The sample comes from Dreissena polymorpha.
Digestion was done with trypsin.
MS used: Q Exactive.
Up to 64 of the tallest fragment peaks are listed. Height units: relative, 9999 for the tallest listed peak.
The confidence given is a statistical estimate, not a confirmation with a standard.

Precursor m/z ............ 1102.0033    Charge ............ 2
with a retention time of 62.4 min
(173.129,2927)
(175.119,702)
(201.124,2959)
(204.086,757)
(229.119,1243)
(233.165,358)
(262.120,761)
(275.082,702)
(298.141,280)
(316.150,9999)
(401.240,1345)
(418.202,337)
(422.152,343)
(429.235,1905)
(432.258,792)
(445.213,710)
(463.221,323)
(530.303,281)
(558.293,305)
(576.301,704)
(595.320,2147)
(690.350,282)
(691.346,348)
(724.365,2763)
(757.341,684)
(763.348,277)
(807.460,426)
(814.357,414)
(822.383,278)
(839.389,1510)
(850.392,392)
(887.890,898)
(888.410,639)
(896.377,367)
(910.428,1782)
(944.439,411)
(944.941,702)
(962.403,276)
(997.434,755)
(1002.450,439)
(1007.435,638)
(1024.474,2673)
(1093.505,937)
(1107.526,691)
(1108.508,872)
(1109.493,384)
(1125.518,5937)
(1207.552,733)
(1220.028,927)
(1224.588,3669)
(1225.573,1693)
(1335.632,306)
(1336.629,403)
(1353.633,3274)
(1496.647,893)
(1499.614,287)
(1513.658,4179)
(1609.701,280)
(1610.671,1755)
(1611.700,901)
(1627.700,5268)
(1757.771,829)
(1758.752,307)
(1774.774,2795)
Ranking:
1. SLDLFNC[Carbamidomethyl]EVTNADEYREK (prob. 0.99)
Elemental formula: C93H143N25O35S; Calculated monoisotopic mass: 2201.9899 Da; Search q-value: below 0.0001; Precursor neutral mass: 2201.992 Da; Order not shown by the fragments: S1-L2, R16-K18
What each peak is: 173.129 (a2), 201.124 (b2), 229.119 (LD internal), 262.120 (FN internal), 275.082 (NC[Carbamidomethyl] internal), 298.141 (b3-H2O), 316.150 (b3), 401.240 (a4), 422.152 (FNC[Carbamidomethyl] internal), 429.235 (b4), 432.258 (y3), 558.293 (b5-H2O), 576.301 (b5), 595.320 (y4), 690.350 (b6), 724.365 (y5), 757.341 (y12^2), 814.357 (y13^2), 839.389 (y6), 887.890 (y14^2), 910.428 (y7), 944.439 (y15^2), 944.941 (y15^2 isotope), 962.403 (b8-NH3), 1007.435 (y8-NH3), 1024.474 (y8), 1125.518 (y9), 1207.552 (y10-NH3), 1224.588 (y10), 1335.632 (y11-H2O), 1336.629 (y11-H2O isotope), 1353.633 (y11), 1496.647 (y12-NH3), 1513.658 (y12), 1609.701 (y13-H2O), 1610.671 (y13-NH3), 1627.700 (y13), 1774.774 (y14)